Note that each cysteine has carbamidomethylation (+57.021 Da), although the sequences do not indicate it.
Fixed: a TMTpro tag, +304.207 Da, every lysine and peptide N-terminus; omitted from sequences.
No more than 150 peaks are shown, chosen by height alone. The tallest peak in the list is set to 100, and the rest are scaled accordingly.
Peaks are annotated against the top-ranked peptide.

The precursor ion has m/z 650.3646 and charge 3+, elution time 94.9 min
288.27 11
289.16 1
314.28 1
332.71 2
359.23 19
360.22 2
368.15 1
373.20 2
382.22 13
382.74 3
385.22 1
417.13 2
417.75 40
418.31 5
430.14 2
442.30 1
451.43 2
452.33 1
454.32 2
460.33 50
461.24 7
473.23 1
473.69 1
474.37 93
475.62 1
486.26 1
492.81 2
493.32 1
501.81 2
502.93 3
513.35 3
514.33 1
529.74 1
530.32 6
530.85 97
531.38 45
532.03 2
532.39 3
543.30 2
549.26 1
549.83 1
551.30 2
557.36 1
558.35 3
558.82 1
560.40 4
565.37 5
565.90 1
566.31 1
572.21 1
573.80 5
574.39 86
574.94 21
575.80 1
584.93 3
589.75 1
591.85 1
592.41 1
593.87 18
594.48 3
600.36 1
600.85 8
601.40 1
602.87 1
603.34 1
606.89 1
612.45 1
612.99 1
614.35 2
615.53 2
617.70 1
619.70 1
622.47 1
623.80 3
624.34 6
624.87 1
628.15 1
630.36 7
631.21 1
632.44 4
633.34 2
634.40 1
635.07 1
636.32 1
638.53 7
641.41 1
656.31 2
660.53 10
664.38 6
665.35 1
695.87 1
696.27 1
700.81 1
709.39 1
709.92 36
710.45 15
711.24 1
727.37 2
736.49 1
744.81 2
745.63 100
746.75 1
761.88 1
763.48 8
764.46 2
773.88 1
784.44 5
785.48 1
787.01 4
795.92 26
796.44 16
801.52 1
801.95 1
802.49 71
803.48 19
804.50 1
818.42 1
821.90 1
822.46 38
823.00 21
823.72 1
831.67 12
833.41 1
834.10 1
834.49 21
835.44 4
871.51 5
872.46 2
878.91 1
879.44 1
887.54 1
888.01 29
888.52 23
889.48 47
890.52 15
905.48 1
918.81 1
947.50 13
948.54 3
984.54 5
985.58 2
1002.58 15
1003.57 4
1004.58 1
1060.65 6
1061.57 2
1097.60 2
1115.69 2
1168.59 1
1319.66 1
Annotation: [(288.27, "y2 +LR"), (359.23, "y3 +A"), (460.33, "y4 +T"), (531.38, "y5 +A"), (630.36, "y6 +V"), (373.20, "y7^2 +D"), (802.49, "y8 +G"), (889.48, "y9 +S"), (1002.58, "y10 +L"), (501.81, "y10^2"), (558.35, "y11^2 +L"), (664.38, "b4"), (763.48, "b5 +V"), (382.22, "b5^2"), (834.49, "b6 +A"), (417.75, "b6^2"), (947.50, "b7 +L"), (474.37, "b7^2"), (1060.65, "b8 +L"), (530.85, "b8^2"), (574.39, "b9^2 +S"), (660.53, "b11^2 +GD"), (709.92, "b12^2 +V"), (745.63, "b13^2 +A"), (795.92, "b14^2 +T"), (831.67, "b15^2 +A"), (888.01, "b16^2 +L"), (513.35, "y5-H2O"), (784.44, "y8-H2O"), (871.51, "y9-H2O"), (984.54, "y10-H2O"), (584.93, "y12-H2O^2"), (787.01, "b14-H2O^2"), (822.46, "b15-H2O^2"), (593.87, "y12^2 or b10-H2O^2"), (360.22, "y3 M+1"), (461.24, "y4 M+1"), (514.33, "y5-H2O M+1"), (631.21, "y6 M+1"), (665.35, "b4 M+1"), (764.46, "b5 M+1"), (785.48, "y8-H2O M+1"), (803.48, "y8 M+1"), (835.44, "b6 M+1"), (872.46, "y9-H2O M+1"), (890.52, "y9 M+1"), (948.54, "b7 M+1"), (985.58, "y10-H2O M+1"), (1003.57, "y10 M+1"), (1061.57, "b8 M+1")]
Possible sequences:
#1 ACGAVALLSGDVATALR 99%
Mods: only the fixed ones; Theoretical neutral mass: 1948.0736 Da; Precursor mass error: -0.9 ppm; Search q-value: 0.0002; From protein: FHA domain-containing protein (KY5_3135, A0A291Q9K2); Species: Streptomyces formicae; Order taken from the database: A1-A4

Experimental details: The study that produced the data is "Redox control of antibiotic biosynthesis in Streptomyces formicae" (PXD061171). This one is from Streptomyces formicae. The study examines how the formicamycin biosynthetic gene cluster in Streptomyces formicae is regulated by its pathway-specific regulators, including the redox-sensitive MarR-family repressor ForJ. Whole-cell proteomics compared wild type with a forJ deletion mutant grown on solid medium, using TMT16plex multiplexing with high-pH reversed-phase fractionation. Sample details: material: whole-cell biomass; medium: SFM agar; time: 5 days growth. The proteins had been digested by trypsin. Acquisition: CID on Orbitrap Eclipse. Fragment m/z values are accurate only to about 0.5.